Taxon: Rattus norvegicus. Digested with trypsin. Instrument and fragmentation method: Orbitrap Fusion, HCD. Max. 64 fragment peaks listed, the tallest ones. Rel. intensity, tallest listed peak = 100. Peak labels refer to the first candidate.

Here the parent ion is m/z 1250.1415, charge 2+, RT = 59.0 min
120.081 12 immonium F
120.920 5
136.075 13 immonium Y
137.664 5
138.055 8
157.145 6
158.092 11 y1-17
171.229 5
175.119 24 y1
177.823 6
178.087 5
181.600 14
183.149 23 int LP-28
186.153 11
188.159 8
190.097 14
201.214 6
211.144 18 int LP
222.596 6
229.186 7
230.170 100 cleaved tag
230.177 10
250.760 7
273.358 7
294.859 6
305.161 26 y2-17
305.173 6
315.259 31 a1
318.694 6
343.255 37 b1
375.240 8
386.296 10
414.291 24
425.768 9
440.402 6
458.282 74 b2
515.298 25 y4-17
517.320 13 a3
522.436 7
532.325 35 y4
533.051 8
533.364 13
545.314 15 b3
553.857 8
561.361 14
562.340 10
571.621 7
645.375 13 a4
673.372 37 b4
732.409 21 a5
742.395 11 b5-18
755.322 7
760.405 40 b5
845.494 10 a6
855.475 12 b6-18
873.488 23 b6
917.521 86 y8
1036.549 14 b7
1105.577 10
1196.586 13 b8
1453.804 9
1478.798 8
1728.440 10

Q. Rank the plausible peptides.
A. [TMT6plex]-LDSQSLYC[Carbamidomethyl]ISADGSQLPLFR
Probability: 0.99

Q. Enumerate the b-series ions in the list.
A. b1, b2, b3, b4, b5, b6, b7 and b8.

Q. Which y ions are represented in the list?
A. y1, y4 and y8.

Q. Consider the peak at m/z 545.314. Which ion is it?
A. m/z 545.314 = b3; the first 3 residues (LDS), charge 1+.